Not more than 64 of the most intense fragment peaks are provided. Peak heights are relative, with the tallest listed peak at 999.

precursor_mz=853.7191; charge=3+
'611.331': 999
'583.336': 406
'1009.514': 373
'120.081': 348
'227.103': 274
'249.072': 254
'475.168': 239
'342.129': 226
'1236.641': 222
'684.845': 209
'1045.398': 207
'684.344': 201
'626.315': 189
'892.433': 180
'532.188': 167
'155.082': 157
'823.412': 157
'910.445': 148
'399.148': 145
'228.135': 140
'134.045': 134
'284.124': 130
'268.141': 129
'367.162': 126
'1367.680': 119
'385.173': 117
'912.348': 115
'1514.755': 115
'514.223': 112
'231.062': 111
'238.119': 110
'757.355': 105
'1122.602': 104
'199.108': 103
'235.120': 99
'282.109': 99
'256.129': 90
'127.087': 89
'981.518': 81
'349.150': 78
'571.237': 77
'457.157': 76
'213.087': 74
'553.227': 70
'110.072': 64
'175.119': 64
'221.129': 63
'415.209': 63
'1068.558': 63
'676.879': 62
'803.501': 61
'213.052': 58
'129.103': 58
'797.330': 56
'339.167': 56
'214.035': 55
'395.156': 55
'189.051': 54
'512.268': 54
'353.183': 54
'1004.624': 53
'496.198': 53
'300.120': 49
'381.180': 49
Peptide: (pyro)-QRFPVPDSVLNMFPGTEEGPEDD (prob. 99%)
Modified residues: cyclisation to pyroglutamate on the N-terminus
Molecular formula: C112H163N27O40S
Explained intensity: 79%
Backbone bonds with an ion: 15 of 22
From protein: U6 snRNA phosphodiesterase 1 (USB1, Q9BQ65)
Peak assignments:
  120.081 imm(F)
  127.087 internal-PG-CO
  134.045 y1
  155.082 internal-PG
  199.108 internal-PE-CO
  213.087 internal-PD
  227.103 internal-PE
  228.135 internal-LN
  231.062 y2-H2O
  238.119 internal-PGT-H2O
  249.072 y2
  256.129 internal-PGT
  268.141 b2
  282.109 internal-PDS-H2O
  284.124 internal-EGP
  300.120 internal-PDS
  342.129 internal-PED
  385.173 internal-PGTE
  415.209 b3
  457.157 y4-H2O
  475.168 y4
  512.268 b4
  532.188 y5
  571.237 internal-PGTEEG
  583.336 a5
  611.331 b5
  626.315 internal-PDSVLN
  684.344 b12++
  684.845 b12++ isotope
  823.412 b7
  892.433 b8-H2O
  910.445 b8
  981.518 a9
  1009.514 b9
  1045.398 y10
  1122.602 b10
  1236.641 b11
  1367.680 b12
  1514.755 b13

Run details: Species of origin: Homo sapiens. Ions fragmented via HCD.